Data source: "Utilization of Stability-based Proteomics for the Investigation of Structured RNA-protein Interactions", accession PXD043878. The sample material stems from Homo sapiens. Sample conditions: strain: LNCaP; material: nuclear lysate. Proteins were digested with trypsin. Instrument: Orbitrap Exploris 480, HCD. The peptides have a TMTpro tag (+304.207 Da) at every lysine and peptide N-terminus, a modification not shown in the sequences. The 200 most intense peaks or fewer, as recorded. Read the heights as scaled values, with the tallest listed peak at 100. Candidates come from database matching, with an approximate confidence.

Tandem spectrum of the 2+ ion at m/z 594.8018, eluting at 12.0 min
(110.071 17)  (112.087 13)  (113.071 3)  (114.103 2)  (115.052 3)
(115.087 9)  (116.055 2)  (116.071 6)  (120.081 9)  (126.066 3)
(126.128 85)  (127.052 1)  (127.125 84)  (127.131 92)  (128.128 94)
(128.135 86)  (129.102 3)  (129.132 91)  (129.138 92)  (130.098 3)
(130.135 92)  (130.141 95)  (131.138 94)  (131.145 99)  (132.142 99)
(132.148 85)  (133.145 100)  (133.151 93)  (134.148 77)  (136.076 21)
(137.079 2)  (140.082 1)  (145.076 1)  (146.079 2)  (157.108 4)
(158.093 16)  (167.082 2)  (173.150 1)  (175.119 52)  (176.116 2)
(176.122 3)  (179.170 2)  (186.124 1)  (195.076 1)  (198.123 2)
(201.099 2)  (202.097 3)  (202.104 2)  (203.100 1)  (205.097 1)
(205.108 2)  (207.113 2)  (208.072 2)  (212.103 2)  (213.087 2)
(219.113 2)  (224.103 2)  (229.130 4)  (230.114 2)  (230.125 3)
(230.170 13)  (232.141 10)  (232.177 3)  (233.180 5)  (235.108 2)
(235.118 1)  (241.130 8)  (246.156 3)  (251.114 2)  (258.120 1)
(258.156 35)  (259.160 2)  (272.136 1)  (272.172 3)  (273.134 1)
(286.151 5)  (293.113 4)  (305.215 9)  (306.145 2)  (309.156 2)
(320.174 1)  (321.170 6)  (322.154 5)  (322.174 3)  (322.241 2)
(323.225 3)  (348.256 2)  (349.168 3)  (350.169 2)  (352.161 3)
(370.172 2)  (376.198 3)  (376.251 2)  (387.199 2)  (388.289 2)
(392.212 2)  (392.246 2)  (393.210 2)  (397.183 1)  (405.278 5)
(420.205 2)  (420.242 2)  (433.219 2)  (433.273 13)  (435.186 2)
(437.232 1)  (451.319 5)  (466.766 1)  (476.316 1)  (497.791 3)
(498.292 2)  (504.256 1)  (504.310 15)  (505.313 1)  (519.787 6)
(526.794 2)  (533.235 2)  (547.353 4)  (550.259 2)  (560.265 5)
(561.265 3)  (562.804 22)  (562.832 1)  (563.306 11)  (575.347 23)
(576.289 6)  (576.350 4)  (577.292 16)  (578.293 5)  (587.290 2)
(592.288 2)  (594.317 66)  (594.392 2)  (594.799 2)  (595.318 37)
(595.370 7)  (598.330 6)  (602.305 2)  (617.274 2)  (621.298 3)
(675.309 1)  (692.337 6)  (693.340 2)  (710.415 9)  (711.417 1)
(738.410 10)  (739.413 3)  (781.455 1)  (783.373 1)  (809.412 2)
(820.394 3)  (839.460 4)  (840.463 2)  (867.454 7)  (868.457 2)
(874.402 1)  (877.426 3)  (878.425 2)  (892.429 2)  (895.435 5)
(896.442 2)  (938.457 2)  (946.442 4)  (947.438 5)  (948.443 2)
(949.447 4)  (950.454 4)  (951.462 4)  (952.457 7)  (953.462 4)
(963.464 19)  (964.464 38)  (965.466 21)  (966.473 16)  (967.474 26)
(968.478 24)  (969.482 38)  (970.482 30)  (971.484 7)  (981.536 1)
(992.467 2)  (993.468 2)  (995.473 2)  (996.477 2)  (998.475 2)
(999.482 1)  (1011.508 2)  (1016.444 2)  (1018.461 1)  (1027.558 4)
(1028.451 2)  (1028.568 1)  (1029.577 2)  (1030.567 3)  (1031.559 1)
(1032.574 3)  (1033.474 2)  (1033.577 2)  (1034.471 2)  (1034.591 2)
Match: QAAYEM[Oxidation]R
Estimated confidence: firm, 99%
Modified residues: oxidation on M6
Elemental formula: C44[13C]7H82N12[15N]2O16S
Monoisotopic mass: 1187.5929 Da
Error: -3.3 ppm
Protein: 5'-3' exoribonuclease 2 (XRN2, Q9H0D6)
Protein positions: 459-465
Species: Homo sapiens
Stretches of unproven order: none
Interpreted peaks:
y(1) +R	175.119
y(2) +M[Oxidation]	322.154
b(1) +Q	433.273
b(2) +A	504.310
b(3) +A	575.347
b(4) +Y	738.410
b(5) +E	867.454
y(1)-H2O	157.108
y(1)-NH3	158.093
y(2)-CH4SO	258.156
y(3)-CH4SO	387.199
y(4)-CH4SO	550.259
y(5)-CH4SO	621.298
y(6)-CH4SO	692.337
b(6)-H2O	996.477
a(1)	405.278
a(2)	476.316
a(3)	547.353
a(4)	710.415
a(5)	839.460
precursor-CH4SO^2+	562.804
internal AAY	306.145
internal AAYE	435.186
Imm-R-NH3	112.087
Imm-Y	136.076
cleaved tag	305.215
tag reporter	126.128
tag reporter	127.125
tag reporter	127.131
tag reporter	128.128
tag reporter	128.135
tag reporter	129.132
tag reporter	129.138
tag reporter	130.135
tag reporter	130.141
tag reporter	131.138
tag reporter	131.145
tag reporter	132.142
tag reporter	132.148
tag reporter	133.145
tag reporter	133.151
tag reporter	134.148
Imm-Y isotope	137.079
y(1) isotope	176.122
y(2)-CH4SO isotope	259.160
b(2) isotope	505.313
precursor-CH4SO^2+ isotope	563.306
b(3) isotope	576.350
y(6)-CH4SO isotope	693.340
a(4) isotope	711.417
b(4) isotope	739.413
a(5) isotope	840.463
b(5) isotope	868.457